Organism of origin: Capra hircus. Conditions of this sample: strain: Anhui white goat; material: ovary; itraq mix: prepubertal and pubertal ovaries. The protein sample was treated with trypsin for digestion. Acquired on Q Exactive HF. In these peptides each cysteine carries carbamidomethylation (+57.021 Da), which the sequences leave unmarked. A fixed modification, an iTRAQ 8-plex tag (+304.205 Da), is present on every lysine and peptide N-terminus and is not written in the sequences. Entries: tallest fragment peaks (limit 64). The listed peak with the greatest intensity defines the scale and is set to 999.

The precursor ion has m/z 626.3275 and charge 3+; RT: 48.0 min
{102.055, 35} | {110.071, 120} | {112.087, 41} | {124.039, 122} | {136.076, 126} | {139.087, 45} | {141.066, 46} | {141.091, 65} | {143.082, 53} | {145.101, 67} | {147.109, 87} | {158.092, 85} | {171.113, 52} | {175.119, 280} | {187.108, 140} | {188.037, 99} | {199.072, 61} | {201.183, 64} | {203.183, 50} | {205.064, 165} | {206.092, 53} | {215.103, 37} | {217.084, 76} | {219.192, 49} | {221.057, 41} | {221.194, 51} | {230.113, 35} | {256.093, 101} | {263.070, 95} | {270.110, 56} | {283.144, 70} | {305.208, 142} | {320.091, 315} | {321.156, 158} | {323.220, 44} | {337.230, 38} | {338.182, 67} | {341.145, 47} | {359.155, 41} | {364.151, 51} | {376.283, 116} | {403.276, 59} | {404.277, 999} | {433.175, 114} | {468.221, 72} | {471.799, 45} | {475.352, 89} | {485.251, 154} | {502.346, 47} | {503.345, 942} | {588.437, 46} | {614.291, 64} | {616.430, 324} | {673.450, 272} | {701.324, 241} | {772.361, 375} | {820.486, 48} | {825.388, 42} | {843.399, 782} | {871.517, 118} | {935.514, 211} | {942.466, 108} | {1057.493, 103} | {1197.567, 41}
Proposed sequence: VVIGM(ox)DVAASEFYR (confidence 0.99)
PTMs: oxidation on M5
Chemical formula: C77[13C]7H133N20[15N]O25S
Error: -5.4 ppm
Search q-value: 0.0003
Measured neutral mass: 1875.961 Da
What each peak is: [(175.119, "y1 +R"), (338.182, "y2 +Y"), (485.251, "y3 +F"), (614.291, "y4 +E"), (701.324, "y5 +S"), (772.361, "y6 +A"), (843.399, "y7 +A"), (942.466, "y8 +V"), (1057.493, "y9 +D"), (404.277, "b1 +V"), (503.345, "b2 +V"), (616.430, "b3 +I"), (673.450, "b4 +G"), (820.486, "b5 +M(ox)"), (935.514, "b6 +D"), (158.092, "y1-NH3"), (321.156, "y2-NH3"), (468.221, "y3-NH3"), (825.388, "y7-H2O"), (871.517, "b6-CH4SO"), (376.283, "a1"), (475.352, "a2"), (588.437, "a3"), (143.082, "int(AA)"), (171.113, "int(IG)"), (187.108, "int(DV-CO)"), (205.064, "int(GM(ox))"), (215.103, "int(DV)"), (230.113, "int(AAS)"), (263.070, "int(M(ox)D)"), (320.091, "int(GM(ox)D)"), (359.155, "int(AASE)"), (364.151, "int(SEF)"), (433.175, "int(IGM(ox)D)"), (102.055, "imm(E)"), (112.087, "imm(R-NH3)"), (136.076, "imm(Y)")]